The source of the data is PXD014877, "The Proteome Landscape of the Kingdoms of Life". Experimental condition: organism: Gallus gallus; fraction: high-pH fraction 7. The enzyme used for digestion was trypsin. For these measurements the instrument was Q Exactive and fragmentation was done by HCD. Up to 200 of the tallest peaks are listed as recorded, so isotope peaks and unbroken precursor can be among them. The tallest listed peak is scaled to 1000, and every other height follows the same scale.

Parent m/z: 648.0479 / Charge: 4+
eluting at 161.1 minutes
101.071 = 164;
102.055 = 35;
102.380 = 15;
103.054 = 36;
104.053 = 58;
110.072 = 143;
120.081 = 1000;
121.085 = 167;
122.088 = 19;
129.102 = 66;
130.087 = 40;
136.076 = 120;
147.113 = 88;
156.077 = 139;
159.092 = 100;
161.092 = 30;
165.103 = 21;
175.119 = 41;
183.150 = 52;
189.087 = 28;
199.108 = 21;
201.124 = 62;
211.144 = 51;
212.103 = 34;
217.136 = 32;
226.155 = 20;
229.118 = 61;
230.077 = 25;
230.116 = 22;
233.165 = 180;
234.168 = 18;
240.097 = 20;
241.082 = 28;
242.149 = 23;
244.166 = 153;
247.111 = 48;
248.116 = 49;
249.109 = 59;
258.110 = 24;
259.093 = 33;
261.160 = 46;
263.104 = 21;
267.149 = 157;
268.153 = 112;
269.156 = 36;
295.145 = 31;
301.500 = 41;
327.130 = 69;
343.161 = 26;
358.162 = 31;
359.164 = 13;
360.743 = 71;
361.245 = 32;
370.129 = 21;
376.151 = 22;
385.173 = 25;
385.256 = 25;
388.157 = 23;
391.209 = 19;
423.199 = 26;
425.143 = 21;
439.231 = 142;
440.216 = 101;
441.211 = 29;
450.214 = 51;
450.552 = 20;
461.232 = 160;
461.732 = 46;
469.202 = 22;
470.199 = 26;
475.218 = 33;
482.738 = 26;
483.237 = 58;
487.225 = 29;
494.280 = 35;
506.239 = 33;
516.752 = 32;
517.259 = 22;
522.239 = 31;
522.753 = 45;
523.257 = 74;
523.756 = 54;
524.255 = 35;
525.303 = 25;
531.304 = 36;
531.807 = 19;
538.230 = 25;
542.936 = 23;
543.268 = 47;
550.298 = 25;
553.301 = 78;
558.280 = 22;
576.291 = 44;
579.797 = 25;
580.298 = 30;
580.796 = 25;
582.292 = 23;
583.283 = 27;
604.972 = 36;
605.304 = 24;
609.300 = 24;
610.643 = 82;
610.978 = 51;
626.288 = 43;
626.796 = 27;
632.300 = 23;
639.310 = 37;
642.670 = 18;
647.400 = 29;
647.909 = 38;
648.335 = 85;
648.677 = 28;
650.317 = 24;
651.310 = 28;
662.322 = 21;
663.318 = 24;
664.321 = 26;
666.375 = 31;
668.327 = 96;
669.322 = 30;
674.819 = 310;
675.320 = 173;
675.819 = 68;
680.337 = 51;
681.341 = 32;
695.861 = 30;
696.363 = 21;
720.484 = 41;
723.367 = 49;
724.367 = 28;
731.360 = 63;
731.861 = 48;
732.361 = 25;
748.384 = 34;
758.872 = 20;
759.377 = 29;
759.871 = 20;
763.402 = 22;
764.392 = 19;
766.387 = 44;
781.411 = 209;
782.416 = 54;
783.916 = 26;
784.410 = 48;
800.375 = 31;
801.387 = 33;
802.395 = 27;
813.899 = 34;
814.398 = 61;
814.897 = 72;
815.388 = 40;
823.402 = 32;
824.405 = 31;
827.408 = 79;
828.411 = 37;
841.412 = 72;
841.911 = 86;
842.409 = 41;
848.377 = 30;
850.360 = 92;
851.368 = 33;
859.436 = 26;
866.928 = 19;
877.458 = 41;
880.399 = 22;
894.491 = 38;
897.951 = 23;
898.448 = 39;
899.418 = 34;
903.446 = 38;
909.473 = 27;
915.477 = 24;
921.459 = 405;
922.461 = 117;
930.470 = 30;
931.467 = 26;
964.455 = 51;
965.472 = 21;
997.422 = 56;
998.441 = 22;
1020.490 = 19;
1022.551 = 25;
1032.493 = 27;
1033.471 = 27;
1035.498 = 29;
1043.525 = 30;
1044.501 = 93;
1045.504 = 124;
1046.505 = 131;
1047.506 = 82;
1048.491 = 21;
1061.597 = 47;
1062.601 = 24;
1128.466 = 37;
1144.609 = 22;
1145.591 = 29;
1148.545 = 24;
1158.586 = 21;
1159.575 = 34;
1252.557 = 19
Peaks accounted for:
- 175.119: y(1)
- 494.280: y(4)
- 609.300: y(5)
- 680.337: y(6)
- 827.408: y(7)
- 964.455: y(8)
- 482.738: y(8)++
- 1035.498: y(9)
- 626.288: y(11)++
- 674.819: y(12)++
- 450.214: y(12)+++
- 731.360: y(13)++
- 475.218: b(4)
- 850.360: b(7)
- 997.422: b(8)
- 1128.466: b(9)
- 662.322: y(6)-H2O
- 663.318: y(6)-NH3
- 376.151: int. PYD
- 385.173: int. PSEA
- 102.055: imm(E)
- 104.053: imm(M)
- 110.072: imm(H)
- 120.081: imm(F)
- 136.076: imm(Y)
- 121.085: imm(F) 13C
- 122.088: imm(F) 13C2
- 450.552: y(12)+++ 13C
- 675.320: y(12)++ 13C
- 675.819: y(12)++ 13C2
- 681.341: y(6) 13C
- 731.861: y(13)++ 13C
- 732.361: y(13)++ 13C2
- 828.411: y(7) 13C
- 851.368: b(7) 13C
Putative IDs:
1. DK(+57.02)SSPYDFMLPSEAHFADYVGR: 0.65
2. (+57.02)-DKSSPYDFMLPSEAHFADYVGR: 0.05
Measured neutral mass: 2588.162 Da